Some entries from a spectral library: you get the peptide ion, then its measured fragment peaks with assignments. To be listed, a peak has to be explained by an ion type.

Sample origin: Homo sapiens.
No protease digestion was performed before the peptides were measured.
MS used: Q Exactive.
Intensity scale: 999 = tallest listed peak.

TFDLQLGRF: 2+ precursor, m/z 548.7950
166.087: 28 [y1]
221.128: 565 [a2]
242.150: 21 [int(LQ)]
249.123: 97 [b2]
263.103: 29 [int(FD)]
346.140: 20 [b3-H2O]
357.177: 24 [int(DLQ)]
364.150: 212 [b3]
379.209: 105 [y3]
492.292: 184 [y4]
603.324: 58 [y5-NH3]
620.350: 283 [y5]
733.434: 354 [y6]
830.453: 27 [y7-H2O]
831.441: 38 [y7-NH3]
848.462: 999 [y7]
995.531: 67 [y8]
Estimated confidence: 0.99